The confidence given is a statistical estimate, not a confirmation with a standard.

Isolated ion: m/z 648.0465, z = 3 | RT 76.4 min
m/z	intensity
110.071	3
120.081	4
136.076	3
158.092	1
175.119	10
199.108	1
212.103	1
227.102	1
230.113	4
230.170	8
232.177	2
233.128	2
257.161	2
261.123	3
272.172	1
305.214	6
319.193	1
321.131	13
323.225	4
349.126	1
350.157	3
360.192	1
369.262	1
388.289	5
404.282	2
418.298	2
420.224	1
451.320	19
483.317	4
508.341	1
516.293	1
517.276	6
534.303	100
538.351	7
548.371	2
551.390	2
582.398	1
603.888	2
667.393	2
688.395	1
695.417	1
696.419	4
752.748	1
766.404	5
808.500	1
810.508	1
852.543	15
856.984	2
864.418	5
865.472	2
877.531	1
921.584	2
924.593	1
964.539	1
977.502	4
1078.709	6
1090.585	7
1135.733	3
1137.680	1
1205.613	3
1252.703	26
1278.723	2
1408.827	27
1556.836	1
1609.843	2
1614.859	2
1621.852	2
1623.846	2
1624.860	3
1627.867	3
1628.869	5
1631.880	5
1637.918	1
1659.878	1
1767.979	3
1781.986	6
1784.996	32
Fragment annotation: imm(Y) (136.08) | y1-NH3 (158.09) | y1 (175.12) | int(PY-CO) (233.13) | y2-NH3 (257.16) | int(PY) (261.12) | tag ion (305.21) | int(PYV) (360.19) | b1++ (369.26) | y3-NH3 (420.22) | b3++ (483.32) | y4-H2O (516.29) | y4-NH3 (517.28) | y4 (534.30) | b6++ (603.89) | b2 (852.54) | y8 (864.42) | y9 (977.50) | b4 (1078.71) | y10 (1090.59) | b5 (1135.73) | y11 (1205.61) | b8 (1408.83)
Best candidate: (+304.21)-K(+304.21)DILGASDPYVR [99%]
Modifications: a TMTpro tag on the N-terminus and a TMTpro tag on K1
Formula: C75[13C]14H146N18[15N]4O25
Theoretical neutral mass: 1941.1181 Da
Bond coverage: 8 of 11
Observed mass: 1941.118 Da

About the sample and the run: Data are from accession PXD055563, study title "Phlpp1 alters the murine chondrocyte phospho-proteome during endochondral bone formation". Taxon: Mus musculus. The sample was digested using trypsin. Instrument: Orbitrap Fusion Lumos.